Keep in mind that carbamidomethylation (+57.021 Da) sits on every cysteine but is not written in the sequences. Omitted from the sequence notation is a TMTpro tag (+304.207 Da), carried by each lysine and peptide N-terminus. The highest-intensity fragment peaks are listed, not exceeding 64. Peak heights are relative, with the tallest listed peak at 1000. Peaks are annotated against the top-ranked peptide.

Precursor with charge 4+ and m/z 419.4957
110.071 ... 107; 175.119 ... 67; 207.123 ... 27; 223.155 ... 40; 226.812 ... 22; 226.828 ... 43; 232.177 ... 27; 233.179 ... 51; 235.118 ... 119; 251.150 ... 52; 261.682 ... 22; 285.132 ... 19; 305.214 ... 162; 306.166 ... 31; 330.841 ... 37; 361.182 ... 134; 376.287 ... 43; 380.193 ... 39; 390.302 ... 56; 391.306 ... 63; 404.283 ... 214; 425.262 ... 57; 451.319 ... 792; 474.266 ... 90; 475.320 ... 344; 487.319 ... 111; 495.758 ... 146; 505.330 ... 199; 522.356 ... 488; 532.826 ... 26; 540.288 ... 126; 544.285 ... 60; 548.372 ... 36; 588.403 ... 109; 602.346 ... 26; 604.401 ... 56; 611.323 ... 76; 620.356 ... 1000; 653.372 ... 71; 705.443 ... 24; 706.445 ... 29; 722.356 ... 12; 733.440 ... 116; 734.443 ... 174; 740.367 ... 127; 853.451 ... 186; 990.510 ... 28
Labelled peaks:
175.119,y1
361.182,y3
474.266,y4
611.323,y5
306.166,y5++
740.367,y6
853.451,y7
990.510,y8
495.758,y8++
330.841,y8+++
544.285,y9++
404.283,b1
475.320,b2
588.403,b3
532.826,b7++
722.356,y6-H2O
376.287,a1
380.193,internal HLE
110.071,imm. H
305.214,tag ion
Possible sequences: {"VALPHLEHLGER": "99%"}
PTMs: only the fixed ones
Elemental formula: C69[13C]7H124N20[15N]2O20
Monoisotopic mass: 1673.9538 Da
Mass error: -0.1 ppm
Intensity explained: 35%
Protein: Probable acyl-CoA dehydrogenase (Bd2924, Q6MJ59)
Protein positions: 36-47
Species: Bdellovibrio bacteriovorus

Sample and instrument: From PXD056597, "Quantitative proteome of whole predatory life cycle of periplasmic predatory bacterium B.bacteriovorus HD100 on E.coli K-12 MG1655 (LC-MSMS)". Biological source: Bdellovibrio bacteriovorus HD100. Recorded for this sample: strain: HD100 and K-12 MG1655; material: cell pellet; genotype: wild type; medium: Ca/HEPES buffer. Digestion was done with trypsin. Instrument: Orbitrap Fusion Lumos.